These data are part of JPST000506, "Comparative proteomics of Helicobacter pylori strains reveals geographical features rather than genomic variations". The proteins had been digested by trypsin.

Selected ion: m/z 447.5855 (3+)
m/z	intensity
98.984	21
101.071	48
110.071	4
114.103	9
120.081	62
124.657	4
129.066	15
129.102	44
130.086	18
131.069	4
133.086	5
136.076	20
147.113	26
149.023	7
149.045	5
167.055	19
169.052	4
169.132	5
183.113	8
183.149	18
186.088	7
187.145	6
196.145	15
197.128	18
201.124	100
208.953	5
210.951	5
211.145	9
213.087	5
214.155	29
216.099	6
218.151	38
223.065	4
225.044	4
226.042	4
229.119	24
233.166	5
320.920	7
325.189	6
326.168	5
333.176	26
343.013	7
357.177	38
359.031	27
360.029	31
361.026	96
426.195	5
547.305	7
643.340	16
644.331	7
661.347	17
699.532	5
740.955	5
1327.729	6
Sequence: DLQIPLNTIDAK (almost certain, 99%)
Mods: none | Calculated monoisotopic mass: 1339.7347 Da | Intensity explained: 44% | Bonds covered: 7 of 11 | Order not fixed by the main ion series: D1-L2, I4-L6, T8-I9
Matched peaks:
| m/z | ion |
|---|---|
| 101.071 | Imm-Q |
| 129.102 | y1-18 |
| 130.086 | y1-17 |
| 147.113 | y1 |
| 201.124 | a2 |
| 218.151 | y2 |
| 229.119 | b2 |
| 325.189 | int. PLN |
| 333.176 | y3 |
| 357.177 | b3 |
| 547.305 | y5 |
| 643.340 | y6-18 |
| 644.331 | y6-17 |
| 661.347 | y6 |